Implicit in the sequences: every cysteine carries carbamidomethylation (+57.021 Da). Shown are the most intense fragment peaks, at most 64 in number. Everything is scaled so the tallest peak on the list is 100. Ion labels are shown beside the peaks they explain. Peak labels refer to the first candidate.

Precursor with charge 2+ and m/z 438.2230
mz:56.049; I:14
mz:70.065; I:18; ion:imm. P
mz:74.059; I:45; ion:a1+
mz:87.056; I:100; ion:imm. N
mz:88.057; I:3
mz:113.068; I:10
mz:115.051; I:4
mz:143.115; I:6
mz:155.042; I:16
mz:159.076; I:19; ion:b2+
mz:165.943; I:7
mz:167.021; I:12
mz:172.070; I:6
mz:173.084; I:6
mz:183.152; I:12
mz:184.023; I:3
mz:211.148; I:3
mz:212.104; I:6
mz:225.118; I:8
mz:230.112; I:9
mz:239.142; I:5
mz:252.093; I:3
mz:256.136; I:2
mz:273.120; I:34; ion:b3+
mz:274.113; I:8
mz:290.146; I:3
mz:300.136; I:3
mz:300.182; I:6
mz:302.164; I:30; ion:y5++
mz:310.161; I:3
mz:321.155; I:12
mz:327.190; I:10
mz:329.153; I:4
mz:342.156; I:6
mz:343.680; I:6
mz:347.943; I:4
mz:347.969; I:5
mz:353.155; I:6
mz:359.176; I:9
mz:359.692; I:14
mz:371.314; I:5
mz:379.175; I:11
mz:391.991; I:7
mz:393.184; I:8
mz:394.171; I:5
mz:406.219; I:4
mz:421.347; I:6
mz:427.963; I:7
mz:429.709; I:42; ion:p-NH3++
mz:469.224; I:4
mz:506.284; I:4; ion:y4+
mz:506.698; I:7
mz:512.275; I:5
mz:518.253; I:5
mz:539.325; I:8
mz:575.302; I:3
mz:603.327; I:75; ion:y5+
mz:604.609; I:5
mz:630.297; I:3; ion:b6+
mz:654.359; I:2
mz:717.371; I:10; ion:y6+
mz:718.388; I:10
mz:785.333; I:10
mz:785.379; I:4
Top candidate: TGNPLM[+15.9949]AR
Assignment confidence: 0.95
Modifications: oxidation on M6; Monoisotopic mass: 874.4331 Da; Error: -1.9 ppm; Cleavages seen: 4 of 7; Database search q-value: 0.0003; Protein's organism: Haloferax mediterranei; Neutral mass: 874.431 Da; Residues whose order the peaks leave open: T1-G2, L5-M6, A7-R8

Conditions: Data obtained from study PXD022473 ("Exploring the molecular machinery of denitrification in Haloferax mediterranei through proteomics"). Taxon: Haloferax mediterranei ATCC 33500. Sample conditions: strain: R-4 (ATCC 33500); material: membrane fraction (detergent micelles); genotype: wild type; treatment: anaerobic with 50 mM nitrate (denitrifying); time: 6 days anaerobic incubation; medium: 20% salt water with 0.5% yeast extract; extract: Triton X-100 solubilised membrane proteins; method: reversed-phase peptide LC, positive ESI QTOF, Auto MS/MS. The protease here was trypsin. Fragmentation type: CID.